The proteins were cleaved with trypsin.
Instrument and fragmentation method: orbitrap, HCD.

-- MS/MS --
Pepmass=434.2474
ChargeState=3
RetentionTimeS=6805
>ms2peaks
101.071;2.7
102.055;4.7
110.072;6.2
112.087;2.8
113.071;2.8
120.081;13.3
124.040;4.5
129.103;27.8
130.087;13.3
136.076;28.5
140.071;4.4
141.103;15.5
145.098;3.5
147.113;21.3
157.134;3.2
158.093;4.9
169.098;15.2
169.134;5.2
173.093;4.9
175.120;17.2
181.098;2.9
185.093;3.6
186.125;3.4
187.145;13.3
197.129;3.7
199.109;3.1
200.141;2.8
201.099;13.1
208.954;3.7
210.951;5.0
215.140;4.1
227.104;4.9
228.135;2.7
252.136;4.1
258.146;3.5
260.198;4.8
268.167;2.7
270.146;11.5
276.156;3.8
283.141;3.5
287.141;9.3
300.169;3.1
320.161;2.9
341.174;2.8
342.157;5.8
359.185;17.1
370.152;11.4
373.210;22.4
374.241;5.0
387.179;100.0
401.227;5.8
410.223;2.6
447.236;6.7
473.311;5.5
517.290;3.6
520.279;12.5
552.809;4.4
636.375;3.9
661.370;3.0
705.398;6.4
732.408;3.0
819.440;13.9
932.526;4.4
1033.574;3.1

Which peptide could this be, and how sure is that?
VPATINGKFPEK - 0.99

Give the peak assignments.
{"y1-H2O": 129.103, "y3": 373.210, "y1": 147.113, "y7": 819.440, "Imm-F": 120.081, "y1-NH3": 130.087, "y4": 520.279, "PAT internal": 270.146, "NGKF internal": 447.236, "y6": 705.398, "y11 3+": 401.227, "a2": 169.134, "Imm-E": 102.055, "y8": 932.526, "y10 2+": 552.809, "PAT-H2O internal": 252.136, "y2": 276.156, "b2": 197.129, "y9 2+": 517.290, "y2-H2O": 258.146, "y9": 1033.574, "NGK internal": 300.169, "b3": 268.167, "y7 2+": 410.223}